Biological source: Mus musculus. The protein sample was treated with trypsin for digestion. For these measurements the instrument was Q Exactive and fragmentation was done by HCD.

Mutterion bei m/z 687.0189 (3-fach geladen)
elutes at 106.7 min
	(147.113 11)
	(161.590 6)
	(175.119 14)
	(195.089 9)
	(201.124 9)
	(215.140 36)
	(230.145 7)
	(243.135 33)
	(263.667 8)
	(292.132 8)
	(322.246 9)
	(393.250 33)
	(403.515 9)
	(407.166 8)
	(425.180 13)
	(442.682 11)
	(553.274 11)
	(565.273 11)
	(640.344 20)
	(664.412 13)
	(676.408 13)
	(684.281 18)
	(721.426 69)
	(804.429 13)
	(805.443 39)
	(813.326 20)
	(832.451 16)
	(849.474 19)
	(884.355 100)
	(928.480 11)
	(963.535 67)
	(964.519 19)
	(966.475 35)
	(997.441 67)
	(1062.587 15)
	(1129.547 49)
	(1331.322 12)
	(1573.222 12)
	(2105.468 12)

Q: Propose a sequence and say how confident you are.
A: GHTEC(+57.02)VEALVNQGASIFVK [99%]

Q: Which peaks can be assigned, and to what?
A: 147.11 y1, 393.25 y3, 664.41 y6, 721.43 y7, 849.47 y8, 963.54 y9, 1062.59 y10, 195.09 b2, 425.18 b4, 684.28 b6, 813.33 b7, 407.17 b7++, 884.36 b8, 442.68 b8++, 997.44 b9, 832.45 y8-NH3, 201.12 int. SI

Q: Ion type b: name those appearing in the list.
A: b2, b4, b6, b7, b8 and b9.